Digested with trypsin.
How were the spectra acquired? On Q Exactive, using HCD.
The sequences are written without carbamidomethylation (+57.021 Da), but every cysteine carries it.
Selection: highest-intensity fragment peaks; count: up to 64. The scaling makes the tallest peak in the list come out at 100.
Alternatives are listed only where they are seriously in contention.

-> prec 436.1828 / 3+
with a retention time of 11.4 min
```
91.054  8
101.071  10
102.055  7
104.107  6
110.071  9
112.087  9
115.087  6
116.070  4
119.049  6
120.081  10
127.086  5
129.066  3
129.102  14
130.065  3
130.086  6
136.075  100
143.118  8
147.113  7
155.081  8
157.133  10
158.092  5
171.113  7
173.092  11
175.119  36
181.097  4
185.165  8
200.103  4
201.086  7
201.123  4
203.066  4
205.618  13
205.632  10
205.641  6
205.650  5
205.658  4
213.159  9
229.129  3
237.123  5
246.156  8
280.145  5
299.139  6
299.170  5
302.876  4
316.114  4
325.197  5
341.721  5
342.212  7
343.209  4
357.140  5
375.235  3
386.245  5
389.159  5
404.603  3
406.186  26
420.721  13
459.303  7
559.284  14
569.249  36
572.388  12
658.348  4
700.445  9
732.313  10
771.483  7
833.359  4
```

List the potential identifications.
#1 AEDSATYYCAR [99%]

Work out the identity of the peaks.
immonium Y = 136.075 | y4 = 569.249 | y1 = 175.119 | y3 = 406.186 | a2 = 173.092 | y5 = 732.313 | immonium R-17 = 112.087 | y2 = 246.156 | b2 = 201.086 | immonium E = 102.055 | y1-17 = 158.092 | y3-17 = 389.159 | b3 = 316.114 | int DS = 203.066 | y6 = 833.359 | y2-17 = 229.129

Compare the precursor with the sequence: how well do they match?
Against the calculated m/z of 436.1838, the error is -2.3 ppm.